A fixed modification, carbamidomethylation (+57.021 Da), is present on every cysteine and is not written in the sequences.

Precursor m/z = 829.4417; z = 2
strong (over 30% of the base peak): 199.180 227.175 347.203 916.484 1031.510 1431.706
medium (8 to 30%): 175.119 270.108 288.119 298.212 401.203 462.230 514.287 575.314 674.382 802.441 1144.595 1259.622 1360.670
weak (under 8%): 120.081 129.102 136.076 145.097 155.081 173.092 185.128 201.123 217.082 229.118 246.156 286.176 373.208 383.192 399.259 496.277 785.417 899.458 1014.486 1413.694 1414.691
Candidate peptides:
#1 IIATDIDNQVLDTAR: high, 99%
Backbone bonds with an ion: 13 of 14 | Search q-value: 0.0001 | Source protein: protein-glutamate O-methyltransferase (cheR, C7GDH8) | Precursor neutral mass: 1656.869 Da | Order not shown by the fragments: none
Matched peaks: {"145.097": "internal-AT-CO", "155.081": "internal-AT-H2O", "173.092": "internal-AT", "175.119": "y1+", "185.128": "internal-IA", "199.180": "a2+", "201.123": "internal-DI-CO", "217.082": "internal-TD", "227.175": "b2+", "229.118": "internal-DI", "246.156": "y2+", "270.108": "internal-ATD-H2O", "286.176": "internal-IAT", "288.119": "internal-ATD", "298.212": "b3+", "347.203": "y3+", "399.259": "b4+", "401.203": "internal-IATD", "462.230": "y4+", "496.277": "b5-H2O+", "514.287": "b5+", "575.314": "y5+", "674.382": "y6+", "785.417": "y7-NH3+", "802.441": "y7+", "899.458": "y8-NH3+", "916.484": "y8+", "1014.486": "y9-NH3+", "1031.510": "y9+", "1144.595": "y10+", "1259.622": "y11+", "1360.670": "y12+", "1413.694": "y13-H2O+", "1414.691": "y13-NH3+", "1431.706": "y13+"}

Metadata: Organism: Roseburia intestinalis L1-82. The sample: strain: L1-82; genome: PRJNA30005; medium: YCFA with 0.5% glucose; time: mid-exponential phase. The peptides come from proteins digested with trypsin. Tandem mass spectra were obtained on Q Exactive by means of HCD fragmentation.